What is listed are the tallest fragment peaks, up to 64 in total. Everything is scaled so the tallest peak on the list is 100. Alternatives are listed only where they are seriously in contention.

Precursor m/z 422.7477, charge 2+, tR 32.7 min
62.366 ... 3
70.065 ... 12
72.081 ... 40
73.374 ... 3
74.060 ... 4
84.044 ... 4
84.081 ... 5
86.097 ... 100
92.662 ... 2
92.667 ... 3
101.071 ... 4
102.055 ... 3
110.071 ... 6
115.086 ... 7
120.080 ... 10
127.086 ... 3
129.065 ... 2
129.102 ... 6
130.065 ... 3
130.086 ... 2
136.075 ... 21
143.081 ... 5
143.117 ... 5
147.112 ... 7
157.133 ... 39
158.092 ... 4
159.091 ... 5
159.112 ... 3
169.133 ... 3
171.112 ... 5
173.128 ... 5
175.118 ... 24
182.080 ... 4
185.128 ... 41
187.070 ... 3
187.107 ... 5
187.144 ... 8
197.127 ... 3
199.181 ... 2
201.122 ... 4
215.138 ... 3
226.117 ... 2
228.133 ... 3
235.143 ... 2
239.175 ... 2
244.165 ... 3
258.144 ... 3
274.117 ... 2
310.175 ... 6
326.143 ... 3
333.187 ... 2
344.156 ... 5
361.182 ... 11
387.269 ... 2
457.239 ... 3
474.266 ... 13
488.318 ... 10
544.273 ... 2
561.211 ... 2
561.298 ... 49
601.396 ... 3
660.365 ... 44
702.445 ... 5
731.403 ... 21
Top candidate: LAVSLGER
Probability correct: 99%
Monoisotopic mass: 843.4814 Da | Mass error: -0.7 ppm | Matched intensity: 70% | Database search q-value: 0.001 | Protein: Immunoglobulin kappa variable 4-1 (IGKV4-1, P06312) | Location: 31-38 | Protein's organism: Homo sapiens | Order not shown by the fragments: G6-E7
Fragment ions:
72.081 immonium V
84.044 immonium E-H2O
86.097 immonium L/I
102.055 immonium E
143.117 int(AV-CO)
157.133 a2
158.092 y1-NH3
159.112 int(VS-CO)
171.112 int(AV)
173.128 int(SL-CO)
175.118 y1
185.128 b2
187.070 int(GE)
187.107 int(VS)
201.122 int(SL)
258.144 int(AVS)
344.156 y3-NH3
361.182 y3
457.239 y4-NH3
474.266 y4
544.273 y5-NH3
561.298 y5
660.365 y6
731.403 y7

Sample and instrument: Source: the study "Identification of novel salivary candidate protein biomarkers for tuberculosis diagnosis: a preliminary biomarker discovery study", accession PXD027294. The origin of the sample is Homo sapiens. Conditions of this sample: material: saliva. Enzymatic digestion was performed using trypsin. Acquired on Q Exactive with HCD.